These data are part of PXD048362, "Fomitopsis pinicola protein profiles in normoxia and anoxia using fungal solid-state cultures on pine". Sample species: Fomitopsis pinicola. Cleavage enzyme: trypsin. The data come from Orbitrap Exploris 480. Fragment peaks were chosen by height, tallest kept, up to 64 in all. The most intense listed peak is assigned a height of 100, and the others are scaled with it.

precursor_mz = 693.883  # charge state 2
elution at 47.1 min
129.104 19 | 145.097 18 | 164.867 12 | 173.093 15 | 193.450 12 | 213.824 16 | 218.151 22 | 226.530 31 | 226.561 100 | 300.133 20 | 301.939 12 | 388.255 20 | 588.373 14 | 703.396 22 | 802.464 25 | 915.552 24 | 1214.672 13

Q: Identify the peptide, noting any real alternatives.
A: ATNGQLVDSIAVAK [0.99]

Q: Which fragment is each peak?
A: 129.104: y1-H2O+; 145.097: a2+; 173.093: b2+; 218.151: y2+; 388.255: y4+; 588.373: y6+; 703.396: y7+; 802.464: y8+; 915.552: y9+; 1214.672: y12+

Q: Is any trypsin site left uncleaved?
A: No, none.

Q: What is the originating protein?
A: Cytochrome P450 (FOMPIDRAFT_87477, S8DRB5, Fomitopsis schrenkii), residues 400 to 413.